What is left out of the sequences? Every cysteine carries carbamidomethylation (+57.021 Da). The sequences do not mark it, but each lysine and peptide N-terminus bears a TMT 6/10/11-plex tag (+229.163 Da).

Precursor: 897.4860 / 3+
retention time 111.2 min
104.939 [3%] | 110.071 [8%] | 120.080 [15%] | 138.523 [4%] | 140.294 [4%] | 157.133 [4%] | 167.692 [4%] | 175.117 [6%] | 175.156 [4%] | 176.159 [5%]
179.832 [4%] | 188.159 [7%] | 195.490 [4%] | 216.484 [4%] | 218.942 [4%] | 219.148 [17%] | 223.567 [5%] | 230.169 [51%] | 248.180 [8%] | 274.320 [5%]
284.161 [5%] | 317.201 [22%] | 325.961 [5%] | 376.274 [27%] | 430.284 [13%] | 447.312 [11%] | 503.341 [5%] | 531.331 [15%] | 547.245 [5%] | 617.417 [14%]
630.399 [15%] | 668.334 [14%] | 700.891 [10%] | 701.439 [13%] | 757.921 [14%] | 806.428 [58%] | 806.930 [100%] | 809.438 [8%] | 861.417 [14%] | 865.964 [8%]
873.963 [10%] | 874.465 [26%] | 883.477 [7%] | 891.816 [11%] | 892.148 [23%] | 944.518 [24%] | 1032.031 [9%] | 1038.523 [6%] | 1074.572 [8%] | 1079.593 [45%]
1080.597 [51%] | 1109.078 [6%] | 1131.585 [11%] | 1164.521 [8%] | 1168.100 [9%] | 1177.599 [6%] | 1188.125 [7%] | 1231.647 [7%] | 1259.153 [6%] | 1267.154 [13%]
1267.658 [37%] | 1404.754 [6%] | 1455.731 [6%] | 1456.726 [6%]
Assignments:
230.169  intact tag
317.201  b1
376.274  y1
430.284  b2
447.312  y2
503.341  a3
531.331  b3
617.417  y4
630.399  b4
701.439  b5
806.428  b13²⁺
806.930  b13²⁺ iso1
809.438  y13²⁺
873.963  y14²⁺
944.518  b7
1079.593  y8
1080.597  y8 iso1
1177.599  y9-NH3
Peptide matches: {"SITVAQDEGIRPN[Deamidated]TTMEGLAK": 0.98}
Molecular formula: C109[13C]8H198N28[15N]2O39S
Share of listed intensity explained: 55%
Bonds covered: 11 of 20
From protein: acetyl-CoA C-acetyltransferase (ACAA1, A0ABI7WP29)
Location: 241-261
Organism: Felis catus
Precursor neutral mass: 2689.436 Da
Order not fixed by the main ion series: Q6-D7, G9-N13, T14-E17, G18-L19

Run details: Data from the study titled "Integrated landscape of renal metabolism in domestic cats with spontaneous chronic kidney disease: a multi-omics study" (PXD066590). The sample under study is from Felis catus. Sample details: material: kidney cortex. Proteins were subjected to digestion with trypsin. Mass spectrometer: Orbitrap Fusion Lumos.